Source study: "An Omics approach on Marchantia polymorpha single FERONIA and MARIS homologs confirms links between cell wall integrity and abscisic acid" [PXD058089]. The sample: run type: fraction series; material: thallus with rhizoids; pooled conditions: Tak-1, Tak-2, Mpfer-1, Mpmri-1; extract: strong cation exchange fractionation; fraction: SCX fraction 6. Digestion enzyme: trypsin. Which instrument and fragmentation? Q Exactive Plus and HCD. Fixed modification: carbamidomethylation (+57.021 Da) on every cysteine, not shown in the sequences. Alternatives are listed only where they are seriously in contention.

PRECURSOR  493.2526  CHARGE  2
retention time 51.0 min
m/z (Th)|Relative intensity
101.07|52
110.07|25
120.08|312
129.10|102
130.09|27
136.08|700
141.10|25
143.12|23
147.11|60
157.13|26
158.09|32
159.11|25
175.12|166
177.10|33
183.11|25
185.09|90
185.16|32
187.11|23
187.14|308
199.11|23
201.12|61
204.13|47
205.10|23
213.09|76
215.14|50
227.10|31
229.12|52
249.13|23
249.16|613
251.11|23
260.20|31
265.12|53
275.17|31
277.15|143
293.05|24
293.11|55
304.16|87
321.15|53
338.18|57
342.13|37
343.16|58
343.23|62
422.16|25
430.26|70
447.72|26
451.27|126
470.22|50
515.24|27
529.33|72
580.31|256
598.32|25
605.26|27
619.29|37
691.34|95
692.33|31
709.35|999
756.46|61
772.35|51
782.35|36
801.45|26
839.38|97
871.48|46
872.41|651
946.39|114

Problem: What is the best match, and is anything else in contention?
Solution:
1) IYEELYR | very high, 99%

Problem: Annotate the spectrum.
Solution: 136.08 [imm. Y] | 158.09 [y1-NH3] | 175.12 [y1] | 249.16 [a2] | 265.12 [int(YE-CO)] | 277.15 [b2] | 293.11 [int(YE)] | 321.15 [y2-NH3] | 338.18 [y2] | 422.16 [int(YEE)] | 451.27 [y3] | 580.31 [y4] | 691.34 [y5-H2O] | 709.35 [y5] | 872.41 [y6]